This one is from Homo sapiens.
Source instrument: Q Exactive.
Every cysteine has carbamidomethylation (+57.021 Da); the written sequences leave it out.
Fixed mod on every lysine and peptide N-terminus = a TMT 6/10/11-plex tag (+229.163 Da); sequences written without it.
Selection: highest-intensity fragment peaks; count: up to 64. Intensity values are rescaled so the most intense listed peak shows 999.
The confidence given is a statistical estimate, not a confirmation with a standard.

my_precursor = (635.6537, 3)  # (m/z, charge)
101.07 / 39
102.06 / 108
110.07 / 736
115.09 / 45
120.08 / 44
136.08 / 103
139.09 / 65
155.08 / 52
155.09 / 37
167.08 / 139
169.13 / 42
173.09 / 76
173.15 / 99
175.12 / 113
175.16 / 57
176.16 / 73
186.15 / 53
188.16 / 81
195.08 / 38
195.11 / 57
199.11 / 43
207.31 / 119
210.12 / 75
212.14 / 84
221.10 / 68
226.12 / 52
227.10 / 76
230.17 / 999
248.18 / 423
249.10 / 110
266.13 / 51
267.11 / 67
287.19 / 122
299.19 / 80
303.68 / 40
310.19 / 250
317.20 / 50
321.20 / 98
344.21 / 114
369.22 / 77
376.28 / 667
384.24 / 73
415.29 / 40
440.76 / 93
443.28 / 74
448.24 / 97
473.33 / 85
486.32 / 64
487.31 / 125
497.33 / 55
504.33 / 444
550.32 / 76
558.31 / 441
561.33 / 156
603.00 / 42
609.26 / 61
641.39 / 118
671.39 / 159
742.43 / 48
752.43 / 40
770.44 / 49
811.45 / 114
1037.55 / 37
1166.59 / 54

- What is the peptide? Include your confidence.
  NVDLAS(+79.97)PEEHQK [99%]

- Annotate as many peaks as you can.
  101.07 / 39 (imm(Q))
102.06 / 108 (imm(E))
110.07 / 736 (imm(H))
115.09 / 45 (n/a)
120.08 / 44 (n/a)
136.08 / 103 (n/a)
139.09 / 65 (n/a)
155.08 / 52 (n/a)
155.09 / 37 (n/a)
167.08 / 139 (n/a)
169.13 / 42 (n/a)
173.09 / 76 (n/a)
173.15 / 99 (n/a)
175.12 / 113 (n/a)
175.16 / 57 (n/a)
176.16 / 73 (n/a)
186.15 / 53 (n/a)
188.16 / 81 (n/a)
195.08 / 38 (n/a)
195.11 / 57 (n/a)
199.11 / 43 (internal PE-CO)
207.31 / 119 (n/a)
210.12 / 75 (n/a)
212.14 / 84 (n/a)
221.10 / 68 (n/a)
226.12 / 52 (n/a)
227.10 / 76 (internal PE)
230.17 / 999 (tag ion)
248.18 / 423 (n/a)
249.10 / 110 (internal EH-H2O)
266.13 / 51 (internal HQ)
267.11 / 67 (internal EH)
287.19 / 122 (n/a)
299.19 / 80 (n/a)
303.68 / 40 (n/a)
310.19 / 250 (n/a)
317.20 / 50 (n/a)
321.20 / 98 (y3++)
344.21 / 114 (b1)
369.22 / 77 (n/a)
376.28 / 667 (y1)
384.24 / 73 (n/a)
415.29 / 40 (a2)
440.76 / 93 (n/a)
443.28 / 74 (b2)
448.24 / 97 (n/a)
473.33 / 85 (n/a)
486.32 / 64 (y2-H2O)
487.31 / 125 (y2-NH3)
497.33 / 55 (n/a)
504.33 / 444 (y2)
550.32 / 76 (n/a)
558.31 / 441 (b3)
561.33 / 156 (n/a)
603.00 / 42 (parent-H3PO4+++)
609.26 / 61 (n/a)
641.39 / 118 (y3)
671.39 / 159 (b4)
742.43 / 48 (b5)
752.43 / 40 (y4-H2O)
770.44 / 49 (y4)
811.45 / 114 (b6-H3PO4)
1037.55 / 37 (b8-H3PO4)
1166.59 / 54 (b9-H3PO4)

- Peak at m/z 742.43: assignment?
  Peak m/z 742.43 -> b5: the first 5 residues (NVDLA), charge 1+.

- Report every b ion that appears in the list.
  b1, b2, b3, b4 and b5.